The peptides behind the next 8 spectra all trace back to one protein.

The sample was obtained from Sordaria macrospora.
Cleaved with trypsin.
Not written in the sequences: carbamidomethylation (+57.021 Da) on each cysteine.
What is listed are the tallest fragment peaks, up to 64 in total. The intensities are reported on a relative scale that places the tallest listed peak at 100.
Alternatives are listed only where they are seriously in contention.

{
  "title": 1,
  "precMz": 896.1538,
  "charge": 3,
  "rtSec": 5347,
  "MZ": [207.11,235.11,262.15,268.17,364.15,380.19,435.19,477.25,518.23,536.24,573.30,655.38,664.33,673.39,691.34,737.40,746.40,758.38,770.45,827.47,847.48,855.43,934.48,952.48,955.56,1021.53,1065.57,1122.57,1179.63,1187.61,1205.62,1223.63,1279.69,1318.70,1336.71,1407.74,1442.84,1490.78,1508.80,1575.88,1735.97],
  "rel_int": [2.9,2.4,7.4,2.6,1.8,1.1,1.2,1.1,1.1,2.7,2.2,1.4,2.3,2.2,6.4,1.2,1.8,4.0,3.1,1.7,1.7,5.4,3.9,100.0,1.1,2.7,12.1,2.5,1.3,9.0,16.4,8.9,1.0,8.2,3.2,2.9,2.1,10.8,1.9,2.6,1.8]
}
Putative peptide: SFEATKPLFTTIATLIPPGQPVDSR
How sure: 99%
Interpreted peaks:
- y2, 262.15
- y5, 573.30
- y7, 758.38
- y8, 855.43
- y9, 952.48
- y10, 1065.57
- y12, 1279.69
- b2, 235.11
- b3, 364.15
- b4, 435.19
- b5, 536.24
- b6, 664.33
- b9, 1021.53
- b10, 1122.57
- b11, 1223.63
- b12, 1336.71
- b13, 1407.74
- b14, 1508.80
- y9-H2O, 934.48
- b5-H2O, 518.23
- b11-H2O, 1205.62
- b12-H2O, 1318.70
- b14-H2O, 1490.78
- b14-NH3++, 746.40
- a2, 207.11
- internal PPGQ, 380.19
- internal PPGQP, 477.25
- internal PLFTTI, 673.39

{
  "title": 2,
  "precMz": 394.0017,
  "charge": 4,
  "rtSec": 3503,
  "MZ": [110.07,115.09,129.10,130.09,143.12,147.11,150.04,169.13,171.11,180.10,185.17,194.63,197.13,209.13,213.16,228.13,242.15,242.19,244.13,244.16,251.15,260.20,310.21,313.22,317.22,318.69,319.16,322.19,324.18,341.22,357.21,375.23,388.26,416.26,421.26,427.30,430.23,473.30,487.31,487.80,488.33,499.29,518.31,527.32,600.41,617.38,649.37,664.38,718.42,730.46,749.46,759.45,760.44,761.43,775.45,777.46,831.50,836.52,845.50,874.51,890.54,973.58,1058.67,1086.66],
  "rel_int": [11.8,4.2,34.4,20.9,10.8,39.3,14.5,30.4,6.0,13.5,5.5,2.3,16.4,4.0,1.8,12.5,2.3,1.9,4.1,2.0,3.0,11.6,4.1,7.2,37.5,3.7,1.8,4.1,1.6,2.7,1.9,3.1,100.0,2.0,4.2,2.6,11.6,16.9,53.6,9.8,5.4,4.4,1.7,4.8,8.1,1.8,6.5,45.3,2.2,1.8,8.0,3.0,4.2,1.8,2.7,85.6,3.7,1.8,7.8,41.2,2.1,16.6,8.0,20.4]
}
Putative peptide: KDLVAHLPVLVAGLK
How sure: 99%
Interpreted peaks:
- y1, 147.11
- y2, 260.20
- y3, 317.22
- y4, 388.26
- y4++, 194.63
- y5++, 244.16
- y6, 600.41
- b2, 244.13
- b3, 357.21
- b5, 527.32
- b6, 664.38
- b7, 777.46
- b8, 874.51
- b9, 973.58
- b10, 1086.66
- y1-H2O, 129.10
- y1-NH3, 130.09
- y2-H2O, 242.19
- b6-NH3++, 324.18
- b7-H2O, 759.45
- b7-NH3, 760.44
- a7, 749.46
- a10, 1058.67
- internal VA-CO, 143.12
- internal PV-CO, 169.13
- internal VA, 171.11
- internal LV-CO, 185.17
- internal PV, 197.13
- internal LV, 213.16
- internal VAG, 228.13
- internal AGL, 242.15
- internal HL, 251.15
- internal LPV, 310.21
- internal AHL, 322.19
- internal LVAG, 341.22
- internal LVAH, 421.26
- imm. H, 110.07

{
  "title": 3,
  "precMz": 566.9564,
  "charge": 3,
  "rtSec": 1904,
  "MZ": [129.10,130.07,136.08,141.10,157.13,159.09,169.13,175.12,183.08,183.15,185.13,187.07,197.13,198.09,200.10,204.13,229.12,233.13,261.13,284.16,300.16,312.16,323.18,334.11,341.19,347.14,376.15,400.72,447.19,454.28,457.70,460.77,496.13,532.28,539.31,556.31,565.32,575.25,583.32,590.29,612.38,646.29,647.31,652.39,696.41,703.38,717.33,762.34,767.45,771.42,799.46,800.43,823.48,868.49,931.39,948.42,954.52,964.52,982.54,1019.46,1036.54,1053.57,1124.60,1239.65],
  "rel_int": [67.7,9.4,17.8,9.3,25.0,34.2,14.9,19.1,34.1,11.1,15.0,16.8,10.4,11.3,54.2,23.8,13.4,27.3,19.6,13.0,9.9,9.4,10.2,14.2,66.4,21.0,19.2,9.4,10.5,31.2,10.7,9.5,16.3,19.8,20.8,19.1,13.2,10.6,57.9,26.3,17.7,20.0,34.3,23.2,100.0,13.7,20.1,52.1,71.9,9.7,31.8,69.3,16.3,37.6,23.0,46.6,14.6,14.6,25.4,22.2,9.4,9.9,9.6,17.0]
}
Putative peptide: AQM(ox)LDAANTAIEIHGK
How sure: 99%
Interpreted peaks:
- y2, 204.13
- y3, 341.19
- y4, 454.28
- y5, 583.32
- y6, 696.41
- y7, 767.45
- y8, 868.49
- y9, 982.54
- y10, 1053.57
- y11, 1124.60
- y12, 1239.65
- b2, 200.10
- b3, 347.14
- b5, 575.25
- b6, 646.29
- b7, 717.33
- y1-H2O, 129.10
- y3-H2O, 323.18
- y5-H2O, 565.32
- y9-H2O, 964.52
- y10-NH3, 1036.54
- b2-NH3, 183.08
- internal AI-CO, 157.13
- internal AI, 185.13
- internal DA, 187.07
- internal LD, 229.12
- internal M(ox)L-CO, 233.13
- internal M(ox)L, 261.13
- internal LDA, 300.16
- internal M(ox)LD, 376.15
- internal M(ox)LDA, 447.19

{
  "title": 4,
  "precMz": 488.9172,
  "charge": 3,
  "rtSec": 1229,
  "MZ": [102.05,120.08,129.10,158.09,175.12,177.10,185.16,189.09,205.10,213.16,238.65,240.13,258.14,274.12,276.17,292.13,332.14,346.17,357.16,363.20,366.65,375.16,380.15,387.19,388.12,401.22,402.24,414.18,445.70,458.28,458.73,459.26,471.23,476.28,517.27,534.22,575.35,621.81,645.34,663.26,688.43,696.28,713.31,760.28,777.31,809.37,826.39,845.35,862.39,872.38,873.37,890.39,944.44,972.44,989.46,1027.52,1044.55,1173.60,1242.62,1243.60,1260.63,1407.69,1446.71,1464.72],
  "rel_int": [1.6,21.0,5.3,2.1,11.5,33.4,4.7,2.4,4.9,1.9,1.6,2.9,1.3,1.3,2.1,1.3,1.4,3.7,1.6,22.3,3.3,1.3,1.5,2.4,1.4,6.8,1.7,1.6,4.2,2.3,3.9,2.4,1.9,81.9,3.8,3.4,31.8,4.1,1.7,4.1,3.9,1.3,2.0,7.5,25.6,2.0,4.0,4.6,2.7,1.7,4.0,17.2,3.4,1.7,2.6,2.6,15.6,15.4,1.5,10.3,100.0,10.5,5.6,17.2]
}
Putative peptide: KEEM(ox)ENLVISTR
How sure: 99%
Interpreted peaks:
- y1, 175.12
- y2, 276.17
- y3, 363.20
- y4, 476.28
- y4++, 238.65
- y5, 575.35
- y6, 688.43
- b2, 258.14
- b3, 387.19
- b4, 534.22
- b5, 663.26
- b5++, 332.14
- b6, 777.31
- b7, 890.39
- b7++, 445.70
- b8, 989.46
- y1-NH3, 158.09
- y3-NH3, 346.17
- y4-NH3, 459.26
- b2-H2O, 240.13
- b6-CH4SO, 713.31
- b6-NH3, 760.28
- b6-H2O++, 380.15
- b7-CH4SO, 826.39
- b7-H2O, 872.38
- b7-NH3, 873.37
- b8-NH3, 972.44
- a7, 862.39
- internal LV-CO, 185.16
- internal ST, 189.09
- internal LV, 213.16

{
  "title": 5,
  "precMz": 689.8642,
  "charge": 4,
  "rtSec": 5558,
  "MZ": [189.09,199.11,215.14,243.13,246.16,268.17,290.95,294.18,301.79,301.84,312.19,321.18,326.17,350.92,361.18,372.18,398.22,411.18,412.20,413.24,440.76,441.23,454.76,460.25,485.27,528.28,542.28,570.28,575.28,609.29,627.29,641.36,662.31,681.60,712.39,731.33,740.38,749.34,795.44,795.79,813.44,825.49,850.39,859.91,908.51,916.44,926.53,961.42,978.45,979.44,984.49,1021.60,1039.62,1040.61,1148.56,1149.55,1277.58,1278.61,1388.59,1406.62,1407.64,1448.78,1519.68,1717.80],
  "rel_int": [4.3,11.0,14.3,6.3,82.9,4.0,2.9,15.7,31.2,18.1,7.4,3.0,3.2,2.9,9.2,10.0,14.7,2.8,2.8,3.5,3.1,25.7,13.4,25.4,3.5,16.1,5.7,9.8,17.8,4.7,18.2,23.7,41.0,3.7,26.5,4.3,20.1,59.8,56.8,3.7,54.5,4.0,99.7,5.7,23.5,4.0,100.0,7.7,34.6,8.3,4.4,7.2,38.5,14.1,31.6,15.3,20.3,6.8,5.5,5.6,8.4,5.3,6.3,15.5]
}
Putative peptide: KAGDGVLATLLPTLEEGLQTSSDVDAR
How sure: 99%
Interpreted peaks:
- y2, 246.16
- y3, 361.18
- y4, 460.25
- y5, 575.28
- y6, 662.31
- y7, 749.34
- y8, 850.39
- y9, 978.45
- y11, 1148.56
- y12, 1277.58
- y13, 1406.62
- y16, 1717.80
- b4, 372.18
- b6, 528.28
- b7, 641.36
- b7++, 321.18
- b8, 712.39
- b9, 813.44
- b10, 926.53
- b11, 1039.62
- y7-H2O, 731.33
- y9-NH3, 961.42
- b9-H2O, 795.44
- b9-H2O++, 398.22
- b10-H2O, 908.51
- b10-H2O++, 454.76
- b11-H2O, 1021.60
- internal TS, 189.09
- internal PT, 199.11
- internal TL, 215.14
- internal LE, 243.13
- internal LPT-H2O, 294.18
- internal LPT, 312.19
- internal PTLE, 441.23
- internal PTLEE, 570.28
- internal PTLEEG, 627.29

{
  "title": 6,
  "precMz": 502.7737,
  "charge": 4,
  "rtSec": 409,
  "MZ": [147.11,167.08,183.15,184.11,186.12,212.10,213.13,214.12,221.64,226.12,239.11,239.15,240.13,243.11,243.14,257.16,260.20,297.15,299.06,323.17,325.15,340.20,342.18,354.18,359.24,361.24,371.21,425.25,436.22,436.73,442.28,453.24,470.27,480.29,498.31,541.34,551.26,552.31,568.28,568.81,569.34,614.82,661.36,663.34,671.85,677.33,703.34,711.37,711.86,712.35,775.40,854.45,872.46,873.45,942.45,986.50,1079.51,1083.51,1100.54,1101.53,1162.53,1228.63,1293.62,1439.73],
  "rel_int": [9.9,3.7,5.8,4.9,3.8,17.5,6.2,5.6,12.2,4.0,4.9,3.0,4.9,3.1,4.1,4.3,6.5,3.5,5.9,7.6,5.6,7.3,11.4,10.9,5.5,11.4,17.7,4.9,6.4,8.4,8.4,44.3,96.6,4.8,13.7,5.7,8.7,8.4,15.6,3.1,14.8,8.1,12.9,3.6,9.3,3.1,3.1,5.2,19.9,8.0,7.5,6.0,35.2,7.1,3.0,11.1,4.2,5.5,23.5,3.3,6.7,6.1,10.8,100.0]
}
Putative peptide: KQNVVPNKNNPNYHTLK
How sure: 99%
Interpreted peaks:
- y1, 147.11
- y2, 260.20
- y3, 361.24
- y4, 498.31
- y5, 661.36
- y6, 775.40
- y7, 872.46
- y7++, 436.73
- y8, 986.50
- y9, 1100.54
- y10, 1228.63
- y10++, 614.82
- y11++, 671.85
- y12, 1439.73
- b2, 257.16
- b3, 371.21
- b4, 470.27
- b5, 569.34
- b10++, 568.81
- y4-H2O, 480.29
- y7-H2O, 854.45
- y9-NH3, 1083.51
- y11-NH3++, 663.34
- y12-H2O++, 711.37
- y12-NH3++, 711.86
- b2-H2O, 239.15
- b2-NH3, 240.13
- b3-NH3, 354.18
- b4-NH3, 453.24
- b5-NH3, 552.31
- a4, 442.28
- a5, 541.34
- internal PN-CO, 184.11
- internal NV-CO, 186.12
- internal PN, 212.10
- internal NV, 214.12
- internal HT, 239.11
- internal QN, 243.11
- internal NK, 243.14
- internal PNK, 340.20
- internal QNV, 342.18
- internal PNKNN, 568.28

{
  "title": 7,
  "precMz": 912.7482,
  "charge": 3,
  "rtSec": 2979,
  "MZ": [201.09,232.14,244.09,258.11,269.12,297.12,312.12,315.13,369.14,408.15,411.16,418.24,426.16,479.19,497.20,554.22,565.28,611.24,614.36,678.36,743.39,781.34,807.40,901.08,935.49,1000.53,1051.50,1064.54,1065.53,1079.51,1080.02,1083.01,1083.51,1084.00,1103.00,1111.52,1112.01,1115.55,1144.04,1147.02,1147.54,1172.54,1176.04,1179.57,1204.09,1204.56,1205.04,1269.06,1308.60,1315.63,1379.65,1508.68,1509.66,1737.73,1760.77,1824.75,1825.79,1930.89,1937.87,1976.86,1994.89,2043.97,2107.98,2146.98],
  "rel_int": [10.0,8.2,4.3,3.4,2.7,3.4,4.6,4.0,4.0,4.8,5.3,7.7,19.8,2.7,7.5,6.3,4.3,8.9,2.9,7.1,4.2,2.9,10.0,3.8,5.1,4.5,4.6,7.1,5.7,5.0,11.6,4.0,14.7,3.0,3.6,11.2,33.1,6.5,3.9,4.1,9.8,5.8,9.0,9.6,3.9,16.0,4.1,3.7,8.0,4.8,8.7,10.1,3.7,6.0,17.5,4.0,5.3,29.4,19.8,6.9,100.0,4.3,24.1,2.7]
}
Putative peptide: EAEGGAGGLGLSNDEAEDEKELM(ox)SVGR
How sure: 99%
Interpreted peaks:
- y2, 232.14
- y4, 418.24
- y5, 565.28
- y6, 678.36
- y7, 807.40
- y8, 935.49
- y9, 1064.54
- y10, 1179.57
- y11, 1308.60
- y12, 1379.65
- y13, 1508.68
- y15, 1737.73
- y17, 1937.87
- y18, 1994.89
- y19, 2107.98
- y20++, 1083.01
- y21++, 1111.52
- y22++, 1147.02
- b2, 201.09
- y6-CH4SO, 614.36
- y18-CH4SO, 1930.89
- y18-H2O, 1976.86
- y19-CH4SO, 2043.97
- y20-H2O, 2146.98
- y21-CH4SO++, 1079.51
- y21-NH3++, 1103.00
- b3-H2O, 312.12
- b4-H2O, 369.14
- b5-H2O, 426.16
- b6-H2O, 497.20
- b7-H2O, 554.22
- b8-H2O, 611.24
- b10-H2O, 781.34
- internal EGG, 244.09
- internal AEG, 258.11
- internal AEGG, 315.13
- y21-CH4SO++ iso1, 1080.02

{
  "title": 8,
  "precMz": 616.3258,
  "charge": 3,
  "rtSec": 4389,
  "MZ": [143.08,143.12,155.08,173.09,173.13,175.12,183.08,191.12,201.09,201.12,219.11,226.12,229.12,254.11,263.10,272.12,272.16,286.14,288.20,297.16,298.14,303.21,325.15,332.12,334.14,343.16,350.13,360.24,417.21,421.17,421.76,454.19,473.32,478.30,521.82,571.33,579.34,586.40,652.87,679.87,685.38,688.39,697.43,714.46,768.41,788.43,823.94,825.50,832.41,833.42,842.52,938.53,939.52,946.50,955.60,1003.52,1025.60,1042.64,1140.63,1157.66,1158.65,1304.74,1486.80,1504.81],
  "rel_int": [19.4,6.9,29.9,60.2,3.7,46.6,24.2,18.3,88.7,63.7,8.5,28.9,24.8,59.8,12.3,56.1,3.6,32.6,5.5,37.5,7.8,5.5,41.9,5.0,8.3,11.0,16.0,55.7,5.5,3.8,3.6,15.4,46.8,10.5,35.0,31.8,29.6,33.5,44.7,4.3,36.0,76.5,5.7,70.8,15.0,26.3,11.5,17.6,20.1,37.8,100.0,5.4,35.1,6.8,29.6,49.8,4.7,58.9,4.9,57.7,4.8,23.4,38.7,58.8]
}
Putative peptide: EAAAEAFDSLQQILGKR
How sure: 99%
Interpreted peaks:
- y1, 175.12
- y2, 303.21
- y3, 360.24
- y4, 473.32
- y5, 586.40
- y6, 714.46
- y7, 842.52
- y7++, 421.76
- y8, 955.60
- y8++, 478.30
- y9, 1042.64
- y9++, 521.82
- y10, 1157.66
- y10++, 579.34
- y11, 1304.74
- y11++, 652.87
- y12++, 688.39
- y13, 1504.81
- y14++, 788.43
- y15++, 823.94
- b2, 201.09
- b3, 272.12
- b4, 343.16
- y7-NH3, 825.50
- y9-NH3, 1025.60
- y10-NH3, 1140.63
- y12-NH3++, 679.87
- y13-H2O, 1486.80
- b2-H2O, 183.08
- b3-H2O, 254.11
- b4-H2O, 325.15
- b5-H2O, 454.19
- a2, 173.09
- internal SL-CO, 173.13
- internal AF-CO, 191.12
- internal SL, 201.12
- internal AF, 219.11
- internal FD, 263.10
- internal FDS-H2O, 332.12
- internal AFD, 334.14
- internal FDS, 350.13
- internal AFDS, 421.17
Probable second peptide in the scan: DLGLM(ox)NPWLR, charge 2, m/z 615.82; its peaks: b2 229.12, b3 286.14, y2 288.20, y4 571.33, y5 685.38, y6 832.41

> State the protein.
eIF-2-alpha kinase activator GCN1 (SMACR_07644, A0A8S8ZWV6).